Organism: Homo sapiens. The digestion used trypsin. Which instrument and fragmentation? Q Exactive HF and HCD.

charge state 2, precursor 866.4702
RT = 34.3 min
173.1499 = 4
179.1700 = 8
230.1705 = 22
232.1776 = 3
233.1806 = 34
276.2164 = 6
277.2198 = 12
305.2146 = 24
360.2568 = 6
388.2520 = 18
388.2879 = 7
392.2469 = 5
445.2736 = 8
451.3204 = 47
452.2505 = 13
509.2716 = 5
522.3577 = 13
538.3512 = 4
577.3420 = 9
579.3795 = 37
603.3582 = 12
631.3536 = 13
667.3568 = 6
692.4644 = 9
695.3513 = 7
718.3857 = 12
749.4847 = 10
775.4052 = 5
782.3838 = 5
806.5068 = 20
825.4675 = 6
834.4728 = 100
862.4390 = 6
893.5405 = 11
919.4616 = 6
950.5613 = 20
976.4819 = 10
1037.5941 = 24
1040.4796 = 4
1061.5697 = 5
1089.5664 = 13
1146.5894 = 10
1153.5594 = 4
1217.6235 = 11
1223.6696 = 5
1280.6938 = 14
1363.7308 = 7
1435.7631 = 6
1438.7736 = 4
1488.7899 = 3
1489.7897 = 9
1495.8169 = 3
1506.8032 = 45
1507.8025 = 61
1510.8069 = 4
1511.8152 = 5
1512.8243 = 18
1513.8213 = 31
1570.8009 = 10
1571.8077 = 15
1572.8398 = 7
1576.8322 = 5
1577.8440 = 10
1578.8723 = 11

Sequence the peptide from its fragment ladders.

The precursor is at m/z 866.4702, its charge is 2+, and its neutral mass is 1730.926 Da.

y fragments, read from the C-terminus, starting with one water and one proton (19.018):
y1 451.3204: +432.3026 = K(+304.21)
y2 522.3577: +71.0373 = A
y3 579.3795: +57.0218 = G
y4 692.4644: +113.0849 = L/I
y5 749.4847: +57.0203 = G
y6 806.5068: +57.0221 = G
y7 893.5405: +87.0337 = S
y8 950.5613: +57.0208 = G
y9 1037.5941: +87.0328 = S
y10 1223.6696: +186.0755 = W
y11 1280.6938: +57.0242 = G
What is left from the last y ion to MH+: 451.24 = M(+15.99) with the terminal +304.21

b ladder as read from the N-terminus, with a proton (1.007) as the base:
b1 452.2505: +451.2432 = M(+15.99) with the terminal +304.21
b2 509.2716: +57.0211 = G
b3 695.3513: +186.0797 = W
b4 782.3838: +87.0325 = S
b? 1040.4796: +258.0958 = tentatively E + E
b? 1153.5594: +113.0798 = L/I
The whole peptide (MH+ - H2O) lies 560.36 above the last b ion, matching possibly K(+304.21) + Q

matched_peptide = (tmtpro)-M(ox)GWSGSGGLGAK(tmtpro); calculated_mass = 1730.927 Da. Caveat: nothing in these steps tells L from I.

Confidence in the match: 0.99
Annotation: 834.4728: parent-CH4SO^2; 451.3204: y1; 579.3795: y3; 305.2146: intact tag; 1037.5941: y9; 806.5068: y6; 950.5613: y8; 1280.6938: y11; 452.2505: b1; 1089.5664: b9-CH4SO; 631.3536: b3-CH4SO; 522.3577: y2; 718.3857: b4-CH4SO; 893.5405: y7; 1217.6235: b11-CH4SO; 976.4819: b8-CH4SO; 749.4847: y5; 1146.5894: b10-CH4SO; 692.4644: y4; 445.2736: b2-CH4SO; 695.3513: b3; 667.3568: a3; 919.4616: b7-CH4SO; 862.4390: b6-CH4SO; 509.2716: b2; 782.3838: b4; 775.4052: b5-CH4SO; 1223.6696: y10; 1153.5594: b9; 1040.4796: b8